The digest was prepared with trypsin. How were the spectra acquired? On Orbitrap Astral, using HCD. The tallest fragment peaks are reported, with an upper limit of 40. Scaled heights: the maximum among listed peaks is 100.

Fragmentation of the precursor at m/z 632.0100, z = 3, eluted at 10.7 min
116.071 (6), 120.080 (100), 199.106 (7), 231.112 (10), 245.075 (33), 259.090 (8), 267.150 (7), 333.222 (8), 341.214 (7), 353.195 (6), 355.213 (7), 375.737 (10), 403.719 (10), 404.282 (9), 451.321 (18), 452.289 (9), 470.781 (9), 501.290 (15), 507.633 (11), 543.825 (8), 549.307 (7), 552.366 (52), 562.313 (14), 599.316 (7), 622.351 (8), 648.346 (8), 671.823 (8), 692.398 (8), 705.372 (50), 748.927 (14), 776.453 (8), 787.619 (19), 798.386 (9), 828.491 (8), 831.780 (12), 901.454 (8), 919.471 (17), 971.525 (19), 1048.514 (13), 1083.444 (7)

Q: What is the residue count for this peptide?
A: A total of 11 residues.

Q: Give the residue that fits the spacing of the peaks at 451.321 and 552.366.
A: gap=101.045; residue=threonine (T); residue mass=101.048

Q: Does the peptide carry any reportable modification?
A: Modified: yes (a TMTpro tag on the N-terminus and a TMTpro tag on K11).

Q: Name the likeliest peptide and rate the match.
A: [TMTpro]-VDEGVDEFFTK[TMTpro]
ID confidence: secure

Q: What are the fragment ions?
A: 120.080 -> F immonium; 552.366 -> y2; 705.372 -> b4; 245.075 -> int. DE; 451.321 -> y1; 919.471 -> b6; 501.290 -> b2-18; 1048.514 -> b7; 404.282 -> b1; 828.491 -> y4-18; 901.454 -> b6-18; 648.346 -> b3; 341.214 -> y3-18(2+)

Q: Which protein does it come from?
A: F-actin-uncapping protein LRRC16A (CARMIL1, Q5VZK9), residues 1022 to 1032.

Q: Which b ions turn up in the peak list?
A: b1, b3, b4, b6 and b7.